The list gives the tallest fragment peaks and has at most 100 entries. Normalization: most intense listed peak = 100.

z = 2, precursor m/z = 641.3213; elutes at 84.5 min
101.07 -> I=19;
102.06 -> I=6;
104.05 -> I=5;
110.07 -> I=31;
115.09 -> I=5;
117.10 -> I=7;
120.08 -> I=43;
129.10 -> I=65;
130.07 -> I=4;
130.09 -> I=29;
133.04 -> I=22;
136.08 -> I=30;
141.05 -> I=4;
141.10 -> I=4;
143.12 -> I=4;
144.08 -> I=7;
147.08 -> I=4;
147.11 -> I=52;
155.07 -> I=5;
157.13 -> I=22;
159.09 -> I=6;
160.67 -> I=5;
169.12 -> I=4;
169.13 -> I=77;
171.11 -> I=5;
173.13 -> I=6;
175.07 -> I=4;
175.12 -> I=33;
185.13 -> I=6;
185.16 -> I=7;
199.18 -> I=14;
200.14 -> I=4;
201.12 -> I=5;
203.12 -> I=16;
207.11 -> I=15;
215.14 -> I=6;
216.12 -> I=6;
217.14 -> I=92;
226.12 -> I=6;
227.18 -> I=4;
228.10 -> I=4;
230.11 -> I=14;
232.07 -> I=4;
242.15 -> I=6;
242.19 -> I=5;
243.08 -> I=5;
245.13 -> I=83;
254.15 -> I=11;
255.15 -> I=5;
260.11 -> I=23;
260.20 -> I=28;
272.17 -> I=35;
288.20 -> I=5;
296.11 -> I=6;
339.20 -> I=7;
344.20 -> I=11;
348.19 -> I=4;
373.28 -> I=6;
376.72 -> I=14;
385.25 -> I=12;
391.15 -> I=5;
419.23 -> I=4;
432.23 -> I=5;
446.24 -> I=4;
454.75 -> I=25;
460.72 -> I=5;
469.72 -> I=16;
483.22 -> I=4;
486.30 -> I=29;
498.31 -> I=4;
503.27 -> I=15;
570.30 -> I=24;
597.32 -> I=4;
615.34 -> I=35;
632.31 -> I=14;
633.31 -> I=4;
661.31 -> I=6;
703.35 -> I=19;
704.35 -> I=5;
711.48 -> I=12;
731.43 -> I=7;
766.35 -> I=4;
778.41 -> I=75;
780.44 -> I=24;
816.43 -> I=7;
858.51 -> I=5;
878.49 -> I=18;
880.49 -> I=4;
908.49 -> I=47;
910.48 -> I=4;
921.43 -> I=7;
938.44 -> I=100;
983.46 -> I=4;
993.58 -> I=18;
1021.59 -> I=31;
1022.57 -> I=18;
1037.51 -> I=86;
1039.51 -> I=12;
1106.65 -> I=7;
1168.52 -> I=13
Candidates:
1. LMVC[Carbamidomethyl]YETLPR (99%)
Mods: carbamidomethylation on C4; Precursor mass error: +1.8 ppm; From protein: Sperm-associated antigen 8 (SPAG8, Q99932); Residues: 268-277; Protein's organism: Homo sapiens; Order not fixed by the main ion series: L1-M2
Peak labels: y1+ +R = 175.12, y2+ +P = 272.17, y3+ +L = 385.25, y4+ +T = 486.30, y5+ +E = 615.34, y6+ +Y = 778.41, y7+ +C[Carbamidomethyl] = 938.44, y7++ = 469.72, y8+ +V = 1037.51, b2+ +LM = 245.13, b3+ +V = 344.20, y2-NH3+ = 255.15, y7-H2O++ = 460.72, a2+ = 217.14, precursor-H2O++ = 632.31, int. MVC[Carbamidomethyl] = 391.15, imm. E = 102.06, imm. M = 104.05, imm. C(cam) = 133.04, imm. Y = 136.08

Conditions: Sample species: Homo sapiens. Recorded for this sample: material: ejaculated spermatozoa. The proteins were cleaved with trypsin. The fragmentation method was HCD.